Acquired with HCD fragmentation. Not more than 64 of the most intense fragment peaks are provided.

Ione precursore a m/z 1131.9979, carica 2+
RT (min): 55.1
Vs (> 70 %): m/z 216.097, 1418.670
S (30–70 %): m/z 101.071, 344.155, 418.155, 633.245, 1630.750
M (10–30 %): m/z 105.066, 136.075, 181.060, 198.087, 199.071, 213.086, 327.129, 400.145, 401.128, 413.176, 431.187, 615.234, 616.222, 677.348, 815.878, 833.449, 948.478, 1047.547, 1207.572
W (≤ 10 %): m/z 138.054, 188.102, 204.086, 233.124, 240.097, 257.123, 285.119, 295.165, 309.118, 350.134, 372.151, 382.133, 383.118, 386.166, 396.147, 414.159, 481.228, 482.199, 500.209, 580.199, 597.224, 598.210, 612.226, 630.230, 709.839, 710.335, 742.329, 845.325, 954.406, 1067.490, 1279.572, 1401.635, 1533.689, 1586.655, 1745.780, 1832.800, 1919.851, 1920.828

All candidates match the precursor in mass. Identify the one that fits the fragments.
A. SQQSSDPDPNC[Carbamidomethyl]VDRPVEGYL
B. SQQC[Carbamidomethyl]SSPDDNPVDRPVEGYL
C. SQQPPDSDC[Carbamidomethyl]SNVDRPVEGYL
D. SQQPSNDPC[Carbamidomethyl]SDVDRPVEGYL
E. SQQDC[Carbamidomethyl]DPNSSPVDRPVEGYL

A

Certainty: 0.99
Fragment matches: 101.071 (immonium Q); 136.075 (immonium Y); 188.102 (a2); 198.087 (b2-H2O); 199.071 (b2-NH3); 213.086 (int(DP)); 216.097 (b2); 257.123 (int(QQ)); 295.165 (y2); 327.129 (b3-NH3); 344.155 (b3); 350.134 (int(EGY)); 413.176 (b4-H2O); 414.159 (b4-NH3); 418.155 (int(QSSD)); 431.187 (b4); 481.228 (y4); 500.209 (b5-H2O); 615.234 (b6-H2O); 616.222 (b6-NH3); 633.245 (b6); 677.348 (y6); 709.839 (y12++); 710.335 (y12++ isotope); 742.329 (int(PNC[Carbamidomethyl]VDR)); 815.878 (y14++); 833.449 (y7); 845.325 (b8); 948.478 (y8); 1047.547 (y9); 1207.572 (y10); 1401.635 (y12-NH3); 1418.670 (y12); 1533.689 (y13); 1586.655 (b14); 1630.750 (y14); 1745.780 (y15); 1832.800 (y16); 1919.851 (y17)